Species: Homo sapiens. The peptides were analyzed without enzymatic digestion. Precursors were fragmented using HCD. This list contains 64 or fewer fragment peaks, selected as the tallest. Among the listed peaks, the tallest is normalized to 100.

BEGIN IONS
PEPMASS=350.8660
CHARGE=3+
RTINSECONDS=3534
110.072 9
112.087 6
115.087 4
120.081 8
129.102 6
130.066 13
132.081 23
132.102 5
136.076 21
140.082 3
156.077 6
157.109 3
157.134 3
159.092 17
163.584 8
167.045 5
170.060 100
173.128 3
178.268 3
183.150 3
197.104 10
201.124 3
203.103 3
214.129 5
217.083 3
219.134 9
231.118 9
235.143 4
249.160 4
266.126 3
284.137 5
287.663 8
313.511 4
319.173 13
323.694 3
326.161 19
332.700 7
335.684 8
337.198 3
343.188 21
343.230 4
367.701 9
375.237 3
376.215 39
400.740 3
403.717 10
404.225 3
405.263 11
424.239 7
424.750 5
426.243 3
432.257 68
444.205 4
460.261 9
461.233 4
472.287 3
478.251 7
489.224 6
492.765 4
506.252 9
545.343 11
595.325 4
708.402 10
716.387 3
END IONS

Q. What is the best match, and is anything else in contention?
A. WRYIGRSL
ID confidence: 0.99

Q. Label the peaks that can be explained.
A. 132.102 y1+; 219.134 y2+; 375.237 y3+; 432.257 y4+; 545.343 y5+; 708.402 y6+; 343.188 b2+; 506.252 b3+; 201.124 y2-H2O+; 424.239 y7-NH3++; 326.161 b2-NH3+; 163.584 b2-NH3++; 489.224 b3-NH3+; 112.087 imm(R-NH3); 136.076 imm(Y); 159.092 imm(W)